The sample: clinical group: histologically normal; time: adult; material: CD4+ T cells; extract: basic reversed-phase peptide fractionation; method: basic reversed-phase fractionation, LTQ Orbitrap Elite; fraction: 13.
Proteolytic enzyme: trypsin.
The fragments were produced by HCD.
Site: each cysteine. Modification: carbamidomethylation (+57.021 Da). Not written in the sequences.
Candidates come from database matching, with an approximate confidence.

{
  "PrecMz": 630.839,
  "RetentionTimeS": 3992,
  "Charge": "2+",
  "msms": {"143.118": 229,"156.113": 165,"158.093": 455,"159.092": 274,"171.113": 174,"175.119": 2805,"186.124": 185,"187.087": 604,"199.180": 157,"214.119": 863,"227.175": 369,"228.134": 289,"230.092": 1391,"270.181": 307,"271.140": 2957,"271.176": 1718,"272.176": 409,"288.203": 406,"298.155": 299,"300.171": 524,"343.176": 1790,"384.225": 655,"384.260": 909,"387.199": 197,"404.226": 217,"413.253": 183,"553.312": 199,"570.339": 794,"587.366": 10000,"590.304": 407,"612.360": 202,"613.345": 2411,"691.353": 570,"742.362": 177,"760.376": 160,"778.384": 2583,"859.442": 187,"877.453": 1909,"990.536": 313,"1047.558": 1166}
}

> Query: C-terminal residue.
Arginine (R)

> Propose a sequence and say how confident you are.
(+43.01)-AVGLVSTWTQR (prob. 99%)

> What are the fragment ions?
143.12 is internal GL-CO, 158.09 is y1-NH3, 159.09 is immonium W, 171.11 is internal GL, 175.12 is y1, 186.12 is a2, 214.12 is b2, 270.18 is internal VGL, 271.14 is b3, 384.23 is b4, 387.20 is y3-NH3, 404.23 is y3, 590.30 is y4, 691.35 is y5, 760.38 is y6-H2O, 778.38 is y6, 859.44 is y7-H2O, 877.45 is y7, 990.54 is y8, 1047.56 is y9